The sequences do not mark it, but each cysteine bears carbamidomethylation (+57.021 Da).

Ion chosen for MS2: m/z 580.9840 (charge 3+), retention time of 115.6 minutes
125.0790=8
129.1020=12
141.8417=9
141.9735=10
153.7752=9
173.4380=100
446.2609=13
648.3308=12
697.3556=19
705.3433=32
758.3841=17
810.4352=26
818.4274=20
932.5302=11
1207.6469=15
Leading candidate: DIKPENLLLGSN[Deamidated]GELK (90%)
Modifications: deamidation on N12
Theoretical neutral mass: 1739.9305 Da
Bonds covered: 6 of 15
Protein match: Aurora kinase A (Aurka, P97477)
Location: 247-262
Organism: Mus musculus
Neutral mass: 1739.930 Da
Ions assigned:
705.3433  y7
810.4352  b7
818.4274  y8
697.3556  b6
446.2609  y4
648.3308  y6
129.1020  y1-H2O

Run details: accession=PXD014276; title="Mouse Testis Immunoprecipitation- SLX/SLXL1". In terms of species, the sample is from Mus musculus. Cleaved with trypsin. Fragmented using HCD.